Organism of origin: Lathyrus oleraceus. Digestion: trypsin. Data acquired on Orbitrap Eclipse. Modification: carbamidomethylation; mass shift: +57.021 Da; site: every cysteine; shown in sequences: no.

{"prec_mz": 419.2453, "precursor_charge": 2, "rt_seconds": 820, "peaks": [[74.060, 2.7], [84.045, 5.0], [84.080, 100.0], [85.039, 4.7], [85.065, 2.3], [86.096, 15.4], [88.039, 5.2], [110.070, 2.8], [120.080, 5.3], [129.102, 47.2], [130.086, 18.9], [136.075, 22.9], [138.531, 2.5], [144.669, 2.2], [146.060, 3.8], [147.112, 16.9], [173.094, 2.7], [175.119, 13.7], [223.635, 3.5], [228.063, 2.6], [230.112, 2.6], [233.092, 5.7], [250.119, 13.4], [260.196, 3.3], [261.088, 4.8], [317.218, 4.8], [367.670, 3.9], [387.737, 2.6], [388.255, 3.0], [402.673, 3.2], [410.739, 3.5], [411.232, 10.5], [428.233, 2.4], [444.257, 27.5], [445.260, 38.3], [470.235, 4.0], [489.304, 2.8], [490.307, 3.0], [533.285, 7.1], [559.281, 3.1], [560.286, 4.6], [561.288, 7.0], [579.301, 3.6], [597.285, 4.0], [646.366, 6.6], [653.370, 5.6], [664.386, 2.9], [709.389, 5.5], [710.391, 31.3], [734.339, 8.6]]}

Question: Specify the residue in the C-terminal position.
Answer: Lysine, i.e. K.

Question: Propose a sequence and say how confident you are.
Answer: {"KGYTAGLK": "99%"}

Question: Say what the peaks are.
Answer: y1+ at 147.112, y2+ at 260.196, y3+ at 317.218, y4+ at 388.255, y5+ at 489.304, y7+ at 709.389, y1-H2O+ at 129.102, y1-NH3+ at 130.086, b6-H2O+ at 560.286, immonium T at 74.060, immonium K-NH3 at 84.080, immonium L/I at 86.096, immonium Y at 136.075

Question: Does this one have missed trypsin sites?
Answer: The chain stayed uncut after K1, which makes 1.

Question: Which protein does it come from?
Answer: Large ribosomal subunit protein bL32c (rpl32, D5MAN2, Pisum sativum), residues 23 to 30.

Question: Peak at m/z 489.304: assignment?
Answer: m/z 489.304 = y5+; the last 5 residues (TAGLK), charge 1+.

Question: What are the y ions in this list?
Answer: y1, y2, y3, y4, y5 and y7.